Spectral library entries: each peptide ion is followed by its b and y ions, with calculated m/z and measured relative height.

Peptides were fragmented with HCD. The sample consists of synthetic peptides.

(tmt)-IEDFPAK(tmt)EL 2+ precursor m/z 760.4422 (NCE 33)
343.254   31% b(1)
472.297   20% b(2)
587.324   100% b(3)
618.402   8% y(3)
630.374   23% b(7)++
689.440   3% y(4)
694.895   36% b(8)++
734.392   24% b(4)
786.492   36% y(5)
831.445   2% b(5)
902.482   3% b(6)
933.561   41% y(6)
1048.588   8% y(7)
1177.630   14% y(8)

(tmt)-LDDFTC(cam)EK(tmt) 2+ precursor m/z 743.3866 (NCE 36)
343.254   26% b(1)
376.276   39% y(1)
458.281   53% b(2)
505.318   14% y(2)
573.308   100% b(3)
665.349   25% y(3)
720.377   24% b(4)
766.397   25% y(4)
821.424   15% b(5)
913.465   65% y(5)
981.455   8% b(6)
1028.492   35% y(6)
1110.497   17% b(7)
1143.519   28% y(7)

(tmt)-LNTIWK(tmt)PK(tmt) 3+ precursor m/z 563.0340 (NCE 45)
343.254   22% b(1)
376.276   25% y(1)
415.797   3% y(3)++
457.297   24% b(2)
473.328   100% y(2)
508.836   5% y(4)++
558.345   35% b(3)
565.379   2% y(5)++
607.887   4% b(6)++
615.902   1% y(6)++
671.429   25% b(4)
672.924   2% y(7)++
830.586   3% y(3)
857.508   9% b(5)
1016.666   3% y(4)

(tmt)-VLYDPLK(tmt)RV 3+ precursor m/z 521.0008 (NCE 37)
329.239   6% b(1)
372.768   2% y(4)++
421.295   100% y(5)++
442.323   6% b(2)
605.386   2% b(3)
616.882   1% y(8)++
720.413   32% b(4)

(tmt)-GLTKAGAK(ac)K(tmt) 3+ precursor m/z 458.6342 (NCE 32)
273.694   37% y(2)++
309.213   18% y(3)++
315.213   6% b(4)++
337.724   17% y(4)++
350.731   6% b(5)++
373.242   9% y(5)++
376.276   100% y(1)
379.242   3% b(6)++
414.761   5% b(7)++
499.813   1% b(8)++
546.381   70% y(2)
617.418   34% y(3)
629.418   14% b(4)
674.440   60% y(4)
700.456   11% b(5)
745.477   29% y(5)
757.477   6% b(6)
828.514   4% b(7)

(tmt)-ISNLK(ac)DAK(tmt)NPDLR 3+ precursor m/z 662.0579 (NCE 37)
175.119   14% y(1)
288.203   100% y(2)
343.254   10% b(1)
430.286   4% b(2)
500.283   4% y(4)
521.814   17% y(7)++
544.329   8% b(3)
614.326   2% y(5)
657.413   6% b(4)
685.924   5% b(8)++
720.922   2% y(10)++
742.945   9% b(9)++
821.460   5% y(12)++
827.519   3% b(5)
848.985   37% b(11)++
905.527   4% b(12)++
942.546   12% b(6)
1013.583   1% b(7)
1042.621   2% y(7)
1327.753   2% y(9)

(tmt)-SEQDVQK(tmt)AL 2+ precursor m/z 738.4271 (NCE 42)
317.202   19% b(1)
446.245   27% b(2)
560.397   21% y(3)
574.303   14% b(3)
637.361   20% b(7)++
672.880   7% b(8)++
688.456   18% y(4)
689.330   100% b(4)
787.524   19% y(5)
788.399   24% b(5)
902.551   6% y(6)
916.457   24% b(6)
1030.609   5% y(7)
1159.652   6% y(8)

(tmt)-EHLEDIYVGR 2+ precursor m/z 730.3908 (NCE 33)
175.119   25% y(1)
232.140   10% y(2)
331.209   19% y(3)
359.213   45% b(1)
427.216   41% b(5)++
483.758   31% b(6)++
494.272   9% y(4)
496.272   26% b(2)
551.288   16% y(9)++
565.290   15% b(7)++
607.356   100% y(5)
609.356   15% b(3)
614.824   5% b(8)++
722.383   23% y(6)
738.398   15% b(4)
851.426   16% y(7)
853.425   76% b(5)
964.510   19% y(8)
966.509   17% b(6)
1101.569   32% y(9)
1129.573   12% b(7)
1228.641   3% b(8)
1285.663   7% b(9)

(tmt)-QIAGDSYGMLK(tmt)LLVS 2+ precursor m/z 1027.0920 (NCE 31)
358.229   28% b(1)
471.313   23% b(2)
542.350   18% b(3)
599.371   4% b(4)
714.398   38% b(5)
788.544   8% y(5)
801.430   5% b(6)
811.952   47% b(11)++
868.495   64% b(12)++
901.628   5% y(6)
925.036   92% b(13)++
964.494   6% b(7)
974.571   100% b(14)++
1089.690   6% y(8)
1152.556   5% b(9)
1252.754   2% y(9)
1265.640   5% b(10)
1339.786   12% y(10)
1511.834   3% y(12)
1582.871   4% y(13)

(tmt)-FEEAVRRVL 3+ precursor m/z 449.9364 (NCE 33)
132.102   8% y(1)
231.170   3% y(2)
321.724   2% y(5)++
357.243   100% y(6)++
377.239   34% b(1)
387.271   12% y(3)
421.764   55% y(7)++
481.269   9% b(6)++
486.285   6% y(8)++
506.281   93% b(2)
559.319   6% b(7)++
635.324   87% b(3)
706.361   29% b(4)
805.429   3% b(5)

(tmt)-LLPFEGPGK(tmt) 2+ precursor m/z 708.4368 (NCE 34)
343.254   86% b(1)
376.276   6% y(1)
433.297   1% y(2)
456.338   100% b(2)
480.771   7% y(7)++
530.350   17% y(3)
537.313   7% y(8)++
553.391   2% b(3)
587.371   39% y(4)
700.460   5% b(4)
716.414   10% y(5)
829.502   9% b(5)
863.482   4% y(6)
886.524   3% b(6)
960.535   45% y(7)
1073.619   7% y(8)